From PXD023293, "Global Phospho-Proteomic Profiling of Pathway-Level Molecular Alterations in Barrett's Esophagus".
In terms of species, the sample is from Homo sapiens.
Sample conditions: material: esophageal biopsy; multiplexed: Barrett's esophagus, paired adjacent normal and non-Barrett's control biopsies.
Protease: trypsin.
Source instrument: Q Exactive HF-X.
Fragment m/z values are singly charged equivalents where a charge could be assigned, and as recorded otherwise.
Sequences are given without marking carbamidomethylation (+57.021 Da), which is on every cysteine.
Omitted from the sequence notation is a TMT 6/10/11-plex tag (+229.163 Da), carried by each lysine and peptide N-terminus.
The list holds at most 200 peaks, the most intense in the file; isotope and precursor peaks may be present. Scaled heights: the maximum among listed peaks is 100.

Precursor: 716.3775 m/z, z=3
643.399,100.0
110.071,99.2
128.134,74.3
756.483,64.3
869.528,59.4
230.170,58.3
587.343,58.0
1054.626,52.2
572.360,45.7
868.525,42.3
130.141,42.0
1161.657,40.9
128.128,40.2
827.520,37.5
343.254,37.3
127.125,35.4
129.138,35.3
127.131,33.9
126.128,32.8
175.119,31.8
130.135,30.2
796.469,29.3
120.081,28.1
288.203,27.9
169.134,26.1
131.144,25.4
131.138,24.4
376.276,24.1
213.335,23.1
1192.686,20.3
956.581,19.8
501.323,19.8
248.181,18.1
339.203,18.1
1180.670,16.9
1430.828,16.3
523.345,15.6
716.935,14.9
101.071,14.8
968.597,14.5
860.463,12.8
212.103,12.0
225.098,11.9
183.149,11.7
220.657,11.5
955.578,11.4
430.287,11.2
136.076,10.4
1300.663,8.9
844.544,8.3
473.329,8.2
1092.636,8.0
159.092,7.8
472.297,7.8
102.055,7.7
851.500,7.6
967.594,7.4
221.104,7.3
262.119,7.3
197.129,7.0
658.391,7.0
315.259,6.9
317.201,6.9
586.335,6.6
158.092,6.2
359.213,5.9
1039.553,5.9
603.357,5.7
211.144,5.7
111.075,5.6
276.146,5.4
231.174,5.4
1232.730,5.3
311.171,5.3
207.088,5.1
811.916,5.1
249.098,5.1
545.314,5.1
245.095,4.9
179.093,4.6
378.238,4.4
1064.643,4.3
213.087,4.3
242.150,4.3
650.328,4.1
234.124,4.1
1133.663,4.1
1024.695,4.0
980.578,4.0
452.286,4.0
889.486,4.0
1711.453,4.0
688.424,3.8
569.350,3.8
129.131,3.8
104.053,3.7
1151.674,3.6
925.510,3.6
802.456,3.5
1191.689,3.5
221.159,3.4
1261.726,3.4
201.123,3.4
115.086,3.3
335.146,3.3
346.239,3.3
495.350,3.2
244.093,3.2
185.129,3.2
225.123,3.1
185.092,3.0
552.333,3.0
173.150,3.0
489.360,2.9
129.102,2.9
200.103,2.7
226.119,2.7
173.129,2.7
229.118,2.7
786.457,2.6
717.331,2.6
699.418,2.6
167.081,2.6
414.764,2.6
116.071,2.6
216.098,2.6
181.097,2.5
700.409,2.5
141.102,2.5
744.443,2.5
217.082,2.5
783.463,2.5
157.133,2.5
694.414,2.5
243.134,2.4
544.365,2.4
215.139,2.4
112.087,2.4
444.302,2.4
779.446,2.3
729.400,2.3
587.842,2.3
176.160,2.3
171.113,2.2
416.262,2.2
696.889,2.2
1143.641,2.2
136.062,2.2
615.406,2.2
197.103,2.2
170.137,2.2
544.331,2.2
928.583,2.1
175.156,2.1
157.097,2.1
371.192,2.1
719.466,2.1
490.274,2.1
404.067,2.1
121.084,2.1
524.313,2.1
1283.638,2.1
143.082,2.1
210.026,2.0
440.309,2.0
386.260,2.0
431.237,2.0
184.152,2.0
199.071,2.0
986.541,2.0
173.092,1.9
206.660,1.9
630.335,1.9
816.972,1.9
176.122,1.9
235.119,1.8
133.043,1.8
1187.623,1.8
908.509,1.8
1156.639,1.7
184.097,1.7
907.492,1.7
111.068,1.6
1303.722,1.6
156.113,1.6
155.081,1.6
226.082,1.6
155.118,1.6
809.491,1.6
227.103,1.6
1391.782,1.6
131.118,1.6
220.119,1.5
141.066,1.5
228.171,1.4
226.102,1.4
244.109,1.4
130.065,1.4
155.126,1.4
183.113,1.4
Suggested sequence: IPM(ox)PVNFNEPLSM(ox)LQR 0.90
Theoretical neutral mass: 2146.1118 Da | Precursor error: -0.5 ppm | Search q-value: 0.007 | Neutral mass: 2146.111 Da
Marked peaks: 101.071 -> immonium Q, 102.055 -> immonium E, 104.053 -> immonium M, 112.087 -> immonium R-NH3, 120.081 -> immonium F, 121.084 -> immonium F iso1, 126.128 -> reporter, 127.125 -> reporter, 127.131 -> reporter, 128.128 -> reporter, 128.134 -> reporter, 129.131 -> reporter, 129.138 -> reporter, 130.135 -> reporter, 130.141 -> reporter, 131.138 -> reporter, 131.144 -> reporter, 158.092 -> y1-NH3, 175.119 -> y1, 176.122 -> y1 iso1, 230.170 -> cleaved tag, 231.174 -> cleaved tag iso1, 315.259 -> a1, 343.254 -> b1, 416.262 -> y3, 440.309 -> b2, 523.345 -> b3-CH4SO, 586.335 -> y5-CH4SO, 587.343 -> b3, 650.328 -> y5, 699.418 -> y6-CH4SO, 719.466 -> b5-CH4SO, 783.463 -> b5, 796.469 -> y7-CH4SO, 860.463 -> y7, 925.510 -> y8-CH4SO, 980.578 -> b7-CH4SO, 1039.553 -> y9-CH4SO, 1300.663 -> y11-CH4SO